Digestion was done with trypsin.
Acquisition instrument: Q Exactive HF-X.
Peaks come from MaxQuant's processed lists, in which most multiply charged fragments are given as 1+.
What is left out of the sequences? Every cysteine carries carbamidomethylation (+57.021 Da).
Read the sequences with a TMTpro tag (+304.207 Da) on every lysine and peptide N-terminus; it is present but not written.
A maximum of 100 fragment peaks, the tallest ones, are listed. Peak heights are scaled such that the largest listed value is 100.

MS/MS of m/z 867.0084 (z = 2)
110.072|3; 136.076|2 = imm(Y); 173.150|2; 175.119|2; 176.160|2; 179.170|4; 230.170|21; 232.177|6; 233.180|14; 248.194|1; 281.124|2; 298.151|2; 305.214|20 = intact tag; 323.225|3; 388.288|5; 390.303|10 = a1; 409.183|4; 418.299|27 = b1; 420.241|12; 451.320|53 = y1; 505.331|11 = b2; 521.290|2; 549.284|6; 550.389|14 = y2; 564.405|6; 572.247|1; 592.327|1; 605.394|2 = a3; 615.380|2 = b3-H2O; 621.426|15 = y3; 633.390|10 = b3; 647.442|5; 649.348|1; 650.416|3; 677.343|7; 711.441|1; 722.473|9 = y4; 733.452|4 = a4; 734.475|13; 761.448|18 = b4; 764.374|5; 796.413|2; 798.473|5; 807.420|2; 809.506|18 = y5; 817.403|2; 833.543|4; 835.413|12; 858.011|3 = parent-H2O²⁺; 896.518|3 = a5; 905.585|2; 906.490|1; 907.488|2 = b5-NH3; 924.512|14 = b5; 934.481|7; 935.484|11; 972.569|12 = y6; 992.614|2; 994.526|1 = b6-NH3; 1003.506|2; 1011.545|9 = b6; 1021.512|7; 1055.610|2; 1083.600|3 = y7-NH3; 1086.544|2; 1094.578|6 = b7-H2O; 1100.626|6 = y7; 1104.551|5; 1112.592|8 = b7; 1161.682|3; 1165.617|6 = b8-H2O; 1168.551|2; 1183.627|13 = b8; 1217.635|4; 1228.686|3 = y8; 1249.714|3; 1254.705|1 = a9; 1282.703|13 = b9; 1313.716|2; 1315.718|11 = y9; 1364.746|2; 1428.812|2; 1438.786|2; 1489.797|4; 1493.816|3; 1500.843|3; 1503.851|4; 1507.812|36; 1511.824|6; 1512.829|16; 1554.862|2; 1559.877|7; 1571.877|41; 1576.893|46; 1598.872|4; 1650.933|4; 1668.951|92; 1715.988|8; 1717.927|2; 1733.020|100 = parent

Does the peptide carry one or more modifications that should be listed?
No, none to report.

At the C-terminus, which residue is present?
Residue: lysine (K).

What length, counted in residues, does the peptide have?
A total of 10 residues.

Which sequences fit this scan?
LSQQYSTAVK
Est. probability: 0.99

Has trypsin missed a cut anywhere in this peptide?
The peptide contains none.